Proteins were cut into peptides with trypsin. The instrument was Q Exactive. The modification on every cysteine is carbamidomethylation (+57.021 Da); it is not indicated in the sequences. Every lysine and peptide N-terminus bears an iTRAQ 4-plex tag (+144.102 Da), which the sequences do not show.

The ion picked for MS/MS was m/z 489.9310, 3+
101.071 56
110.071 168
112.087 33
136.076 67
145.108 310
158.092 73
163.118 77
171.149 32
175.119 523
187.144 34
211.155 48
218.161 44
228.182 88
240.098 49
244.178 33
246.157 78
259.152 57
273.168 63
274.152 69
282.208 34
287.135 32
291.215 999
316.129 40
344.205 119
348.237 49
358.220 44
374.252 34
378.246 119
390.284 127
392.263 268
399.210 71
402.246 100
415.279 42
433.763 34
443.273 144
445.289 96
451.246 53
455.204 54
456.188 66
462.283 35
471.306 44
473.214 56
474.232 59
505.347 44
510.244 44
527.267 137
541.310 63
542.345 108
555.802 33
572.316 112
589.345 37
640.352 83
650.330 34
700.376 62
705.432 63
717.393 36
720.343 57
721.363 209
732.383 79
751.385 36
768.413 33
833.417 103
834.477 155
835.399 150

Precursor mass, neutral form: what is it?
First m/z − 1.00728, then × 3: 1466.771 Da.

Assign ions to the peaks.
175.119 y1; 399.210 y3; 527.267 y4; 640.352 y5; 768.413 y6; 273.168 b1; 344.205 b2; 443.273 b3; 572.316 b4; 700.376 b5; 158.092 y1-NH3; 510.244 y4-NH3; 751.385 y6-NH3; 415.279 a3; 101.071 Imm-Q; 110.071 Imm-H; 112.087 Imm-R-NH3; 145.108 cleaved tag

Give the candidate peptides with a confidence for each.
#1 QAVEQQIQSHR (confidence 0.99)

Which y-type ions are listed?
y1, y3, y4, y5 and y6.